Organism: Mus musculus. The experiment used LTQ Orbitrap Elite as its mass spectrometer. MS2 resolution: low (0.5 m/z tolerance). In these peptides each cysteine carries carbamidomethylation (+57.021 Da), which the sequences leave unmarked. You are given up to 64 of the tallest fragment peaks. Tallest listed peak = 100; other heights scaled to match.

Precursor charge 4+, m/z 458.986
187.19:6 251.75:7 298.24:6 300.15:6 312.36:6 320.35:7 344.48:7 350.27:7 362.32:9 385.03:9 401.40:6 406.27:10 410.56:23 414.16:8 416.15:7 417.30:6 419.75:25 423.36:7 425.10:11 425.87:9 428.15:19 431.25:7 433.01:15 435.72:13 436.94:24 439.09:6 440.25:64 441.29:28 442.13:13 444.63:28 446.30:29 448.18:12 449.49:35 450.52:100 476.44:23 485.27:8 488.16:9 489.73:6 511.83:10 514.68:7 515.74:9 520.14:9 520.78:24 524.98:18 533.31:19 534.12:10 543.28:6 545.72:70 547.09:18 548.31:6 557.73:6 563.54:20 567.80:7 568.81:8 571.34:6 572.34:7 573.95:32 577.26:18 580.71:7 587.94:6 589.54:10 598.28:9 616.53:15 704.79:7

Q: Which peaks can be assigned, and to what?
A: 425.10 = y3 | 419.75 = y7++ | 476.44 = y8++ | 533.31 = y9++ | 573.95 = y14+++ | 704.79 = b12++

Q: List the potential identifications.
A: NCHLNENIDKGLLHR
Probability correct: 99%
Alternatives: n/a

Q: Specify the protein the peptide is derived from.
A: Isopentenyl-diphosphate Delta-isomerase 1 (Idi1, P58044), residues 38 to 52.

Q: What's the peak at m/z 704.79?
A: m/z 704.79 corresponds to b12++, i.e. the first 12 residues (NCHLNENIDKGL), charge 2+.